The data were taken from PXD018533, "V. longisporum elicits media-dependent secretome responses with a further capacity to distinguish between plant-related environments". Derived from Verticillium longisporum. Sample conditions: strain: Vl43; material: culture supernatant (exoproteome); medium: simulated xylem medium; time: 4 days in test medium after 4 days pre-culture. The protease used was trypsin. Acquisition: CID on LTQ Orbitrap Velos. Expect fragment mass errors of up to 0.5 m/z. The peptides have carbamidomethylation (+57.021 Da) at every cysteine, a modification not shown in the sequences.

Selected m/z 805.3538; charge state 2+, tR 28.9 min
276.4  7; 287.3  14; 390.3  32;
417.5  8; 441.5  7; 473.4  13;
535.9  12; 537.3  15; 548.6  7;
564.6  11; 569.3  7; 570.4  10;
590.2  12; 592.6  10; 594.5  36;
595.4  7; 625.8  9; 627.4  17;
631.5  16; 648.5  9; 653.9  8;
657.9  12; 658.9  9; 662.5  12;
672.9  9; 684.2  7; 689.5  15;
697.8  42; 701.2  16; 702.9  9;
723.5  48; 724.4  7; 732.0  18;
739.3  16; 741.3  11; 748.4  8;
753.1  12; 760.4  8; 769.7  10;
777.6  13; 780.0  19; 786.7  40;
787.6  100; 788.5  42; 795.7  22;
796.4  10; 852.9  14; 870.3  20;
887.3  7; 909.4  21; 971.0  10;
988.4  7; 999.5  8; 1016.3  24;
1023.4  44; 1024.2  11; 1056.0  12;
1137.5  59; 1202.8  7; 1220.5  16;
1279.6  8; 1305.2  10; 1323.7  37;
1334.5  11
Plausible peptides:
  NTAWNNGEEGFNTR, 0.99
Formula: C67H96N22O25
Error: +0.8 ppm
Intensity explained: 49%
Bonds covered: 11 of 13
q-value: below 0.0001
Observed mass: 1608.693 Da
What each peak is: 1137.5: y10 | 723.5: y6 | 1023.4: y9 | 697.8: y12++ | 1323.7: y11 | 594.5: y5 | 390.3: y3 | 1016.3: b9 | 909.4: y8 | 870.3: b8-NH3 | 1220.5: b11 | 701.2: b6 | 537.3: y4 | 287.3: b3 | 473.4: b4 | 662.5: y11++ | 741.3: b7-NH3 | 1334.5: b12 | 570.4: b5-NH3 | 796.4: parent-H2O++ | 748.4: y13++ | 999.5: b9-NH3 | 276.4: y2 | 887.3: b8 | 988.4: a9 | 684.2: b6-NH3 | 595.4: y5 isotope | 724.4: y6 isotope